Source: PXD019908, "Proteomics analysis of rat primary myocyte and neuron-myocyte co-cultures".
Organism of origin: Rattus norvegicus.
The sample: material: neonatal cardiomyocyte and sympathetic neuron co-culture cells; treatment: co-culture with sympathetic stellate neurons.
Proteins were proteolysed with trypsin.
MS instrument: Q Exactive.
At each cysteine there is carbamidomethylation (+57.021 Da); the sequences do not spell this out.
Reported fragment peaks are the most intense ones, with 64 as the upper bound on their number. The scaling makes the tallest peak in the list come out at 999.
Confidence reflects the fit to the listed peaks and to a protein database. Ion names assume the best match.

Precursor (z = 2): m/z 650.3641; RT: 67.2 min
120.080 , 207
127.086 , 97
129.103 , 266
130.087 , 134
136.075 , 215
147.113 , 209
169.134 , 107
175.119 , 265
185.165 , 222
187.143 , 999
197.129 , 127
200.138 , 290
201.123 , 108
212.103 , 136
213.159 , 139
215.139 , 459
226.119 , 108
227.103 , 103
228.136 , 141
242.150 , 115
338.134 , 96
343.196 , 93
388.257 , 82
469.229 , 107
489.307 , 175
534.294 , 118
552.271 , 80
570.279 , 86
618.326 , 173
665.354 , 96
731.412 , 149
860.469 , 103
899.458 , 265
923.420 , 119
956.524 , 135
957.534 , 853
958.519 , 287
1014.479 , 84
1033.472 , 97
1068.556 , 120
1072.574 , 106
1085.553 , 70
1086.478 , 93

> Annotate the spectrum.
147.113 [y1] | 388.257 [y3] | 489.307 [y4] | 860.469 [y7] | 957.534 [y8] | 215.139 [b2] | 343.196 [b3] | 129.103 [y1-H2O] | 130.087 [y1-NH3] | 1068.556 [y9-NH3] | 534.294 [y9-H2O++] | 197.129 [b2-H2O] | 552.271 [b5-NH3] | 665.354 [b6-NH3] | 187.143 [a2] | 226.119 [int(QP)] | 227.103 [int(PE)] | 242.150 [int(LQ)] | 469.229 [int(PELE)] | 570.279 [int(PELET)]

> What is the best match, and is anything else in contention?
TLQPELETLQK
Chance of being right: 0.90

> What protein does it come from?
Golgin B1 (Golgb1, G3V6A8), residues 1367 to 1377.